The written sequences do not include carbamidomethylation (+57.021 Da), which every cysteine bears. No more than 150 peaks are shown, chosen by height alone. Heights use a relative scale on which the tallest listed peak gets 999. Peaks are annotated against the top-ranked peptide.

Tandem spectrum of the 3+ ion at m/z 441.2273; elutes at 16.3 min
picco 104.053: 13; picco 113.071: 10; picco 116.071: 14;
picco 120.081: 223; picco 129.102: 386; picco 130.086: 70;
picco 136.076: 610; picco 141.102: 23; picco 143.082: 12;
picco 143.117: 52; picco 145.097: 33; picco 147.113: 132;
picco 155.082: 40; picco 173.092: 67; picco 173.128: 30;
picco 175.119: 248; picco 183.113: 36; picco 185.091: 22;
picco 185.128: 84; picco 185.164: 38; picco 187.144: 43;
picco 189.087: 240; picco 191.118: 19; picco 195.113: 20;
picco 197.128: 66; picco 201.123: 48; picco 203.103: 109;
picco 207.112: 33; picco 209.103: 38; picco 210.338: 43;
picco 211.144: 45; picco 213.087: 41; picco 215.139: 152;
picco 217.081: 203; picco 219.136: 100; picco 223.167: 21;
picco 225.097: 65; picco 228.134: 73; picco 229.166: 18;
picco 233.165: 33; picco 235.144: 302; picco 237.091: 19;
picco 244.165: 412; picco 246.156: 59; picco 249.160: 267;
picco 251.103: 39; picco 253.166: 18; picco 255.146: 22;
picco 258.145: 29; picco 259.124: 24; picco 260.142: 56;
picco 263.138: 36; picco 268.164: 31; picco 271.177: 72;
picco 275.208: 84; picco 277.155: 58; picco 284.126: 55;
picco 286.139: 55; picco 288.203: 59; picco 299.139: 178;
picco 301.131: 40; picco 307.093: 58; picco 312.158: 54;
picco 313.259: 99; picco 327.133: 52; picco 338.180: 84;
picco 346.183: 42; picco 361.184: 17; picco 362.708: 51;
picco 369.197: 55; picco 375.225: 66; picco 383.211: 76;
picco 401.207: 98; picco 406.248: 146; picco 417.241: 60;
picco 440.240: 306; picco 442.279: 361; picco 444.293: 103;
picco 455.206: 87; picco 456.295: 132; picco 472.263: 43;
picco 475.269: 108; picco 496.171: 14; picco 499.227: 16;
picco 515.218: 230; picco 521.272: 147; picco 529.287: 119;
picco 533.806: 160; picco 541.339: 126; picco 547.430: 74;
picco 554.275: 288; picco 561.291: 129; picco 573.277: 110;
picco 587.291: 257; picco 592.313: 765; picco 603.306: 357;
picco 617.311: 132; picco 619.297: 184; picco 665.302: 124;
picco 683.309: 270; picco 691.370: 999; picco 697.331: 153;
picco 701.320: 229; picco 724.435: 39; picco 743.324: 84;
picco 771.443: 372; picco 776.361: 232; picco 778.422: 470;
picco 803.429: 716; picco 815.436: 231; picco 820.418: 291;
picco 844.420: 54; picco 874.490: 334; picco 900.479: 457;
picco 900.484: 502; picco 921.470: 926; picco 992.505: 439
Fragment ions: 147.113: y1, 275.208: y2, 406.248: y3, 521.272: y4, 592.313: y5, 691.370: y6, 820.418: y7, 921.470: y8, 992.505: y9, 217.081: b2, 401.207: b4, 129.102: y1-H2O, 130.086: y1-NH3, 195.113: y3-NH3 2+, 312.158: b3-H2O, 189.087: a2, 286.139: int(VAD), 104.053: M immonium
Peptide: SEIATEVADMKK, 99%
Calculated mass: 1320.6595 Da
Mass error: +0.4 ppm
Bond coverage: 10 of 11
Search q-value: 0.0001
Taxon: Chlamydomonas reinhardtii
Measured neutral mass: 1320.660 Da
Order not shown by the fragments: S1-E2

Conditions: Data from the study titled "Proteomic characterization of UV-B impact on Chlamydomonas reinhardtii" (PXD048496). The specimen is from Chlamydomonas reinhardtii. Sample conditions: material: cells, membrane-enriched pellet; treatment: control (UV-B blocked); time: 16 h; medium: High Salt Medium. Proteolytic enzyme: trypsin. Mass spectrometer used: Q Exactive HF.